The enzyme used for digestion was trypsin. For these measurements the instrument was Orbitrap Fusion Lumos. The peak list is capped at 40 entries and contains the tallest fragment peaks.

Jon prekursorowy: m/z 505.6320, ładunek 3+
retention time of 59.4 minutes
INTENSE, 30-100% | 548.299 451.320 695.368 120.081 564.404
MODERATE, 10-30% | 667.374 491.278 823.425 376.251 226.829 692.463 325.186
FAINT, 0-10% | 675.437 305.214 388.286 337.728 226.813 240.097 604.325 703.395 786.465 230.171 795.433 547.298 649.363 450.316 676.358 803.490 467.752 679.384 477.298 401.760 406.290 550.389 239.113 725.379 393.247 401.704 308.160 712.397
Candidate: [TMTpro]-ADGFQQLK[TMTpro]
Certainty: 99%
Modified residues: a TMTpro tag on the N-terminus and a TMTpro tag on K8
Chemical formula: C56[13C]14H113N13[15N]4O19
Monoisotopic mass: 1513.8750 Da
Mass error: -0.5 ppm
Matched intensity: 77%
Backbone bonds with an ion: 7 of 7
Measured neutral mass: 1513.874 Da
Residues the ladder does not order: none
Identified fragments: 120.081 = Imm-F, 305.214 = intact tag, 376.251 = b1, 451.320 = y1, 491.278 = b2, 548.299 = b3, 564.404 = y2, 667.374 = a4, 675.437 = y3-NH3, 692.463 = y3, 695.368 = b4, 795.433 = a5, 803.490 = y4-NH3, 823.425 = b5